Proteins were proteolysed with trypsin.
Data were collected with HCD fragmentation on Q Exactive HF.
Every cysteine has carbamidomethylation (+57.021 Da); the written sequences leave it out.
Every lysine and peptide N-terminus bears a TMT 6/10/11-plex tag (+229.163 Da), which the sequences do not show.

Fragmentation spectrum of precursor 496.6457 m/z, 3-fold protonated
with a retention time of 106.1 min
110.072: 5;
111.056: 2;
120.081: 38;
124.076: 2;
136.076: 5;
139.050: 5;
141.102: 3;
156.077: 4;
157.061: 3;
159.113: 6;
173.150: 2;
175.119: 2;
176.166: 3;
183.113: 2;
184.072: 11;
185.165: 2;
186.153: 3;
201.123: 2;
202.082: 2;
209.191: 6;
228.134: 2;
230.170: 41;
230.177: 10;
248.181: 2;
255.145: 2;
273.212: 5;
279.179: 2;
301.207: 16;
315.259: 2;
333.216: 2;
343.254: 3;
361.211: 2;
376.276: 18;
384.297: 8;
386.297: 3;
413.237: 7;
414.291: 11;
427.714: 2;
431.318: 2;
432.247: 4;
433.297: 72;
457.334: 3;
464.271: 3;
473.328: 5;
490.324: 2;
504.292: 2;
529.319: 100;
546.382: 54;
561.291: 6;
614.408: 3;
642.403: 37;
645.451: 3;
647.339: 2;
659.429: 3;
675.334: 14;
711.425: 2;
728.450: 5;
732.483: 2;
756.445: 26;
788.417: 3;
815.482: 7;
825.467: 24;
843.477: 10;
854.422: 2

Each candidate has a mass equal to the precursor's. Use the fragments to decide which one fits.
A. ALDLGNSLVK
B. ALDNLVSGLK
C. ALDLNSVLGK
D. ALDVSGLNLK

Final answer: C, ALDLNSVLGK.

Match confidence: 0.99
Matched peaks: 184.072 NS-H2O internal, 202.082 NS internal, 228.134 LN internal, 230.170 intact tag, 273.212 a1, 301.207 b1, 376.276 y1, 386.297 a2, 414.291 b2, 433.297 y2, 529.319 b3, 546.382 y3, 614.408 a4, 642.403 b4, 645.451 y4, 728.450 a5, 732.483 y5, 756.445 b5, 815.482 a6, 825.467 b6-H2O, 843.477 b6